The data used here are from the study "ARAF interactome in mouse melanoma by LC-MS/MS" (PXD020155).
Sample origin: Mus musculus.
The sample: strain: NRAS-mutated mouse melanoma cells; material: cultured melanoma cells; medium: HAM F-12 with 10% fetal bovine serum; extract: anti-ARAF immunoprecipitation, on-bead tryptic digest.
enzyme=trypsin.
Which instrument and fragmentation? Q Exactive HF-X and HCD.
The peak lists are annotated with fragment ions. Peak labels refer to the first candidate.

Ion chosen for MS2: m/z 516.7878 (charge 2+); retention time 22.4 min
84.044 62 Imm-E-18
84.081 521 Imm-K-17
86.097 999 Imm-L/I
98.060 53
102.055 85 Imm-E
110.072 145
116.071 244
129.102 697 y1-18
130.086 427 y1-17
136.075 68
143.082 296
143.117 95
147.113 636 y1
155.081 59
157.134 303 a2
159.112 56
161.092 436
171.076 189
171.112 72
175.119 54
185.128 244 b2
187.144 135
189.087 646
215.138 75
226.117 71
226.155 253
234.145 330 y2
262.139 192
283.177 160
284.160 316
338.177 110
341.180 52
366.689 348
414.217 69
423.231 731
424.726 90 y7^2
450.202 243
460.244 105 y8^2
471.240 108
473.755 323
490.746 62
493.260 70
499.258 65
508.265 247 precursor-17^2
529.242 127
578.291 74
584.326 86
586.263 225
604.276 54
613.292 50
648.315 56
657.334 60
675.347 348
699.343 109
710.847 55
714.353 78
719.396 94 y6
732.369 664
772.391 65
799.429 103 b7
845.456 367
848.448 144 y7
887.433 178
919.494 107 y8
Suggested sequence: LAETLRDSK (prob. 98%)
Chemical formula: C43H77N13O16; Explained intensity: 38%; Bond coverage: 5 of 8; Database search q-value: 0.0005; Protein's organism: Mus musculus; Measured neutral mass: 1031.561 Da; Stretches of unproven order: T4-D7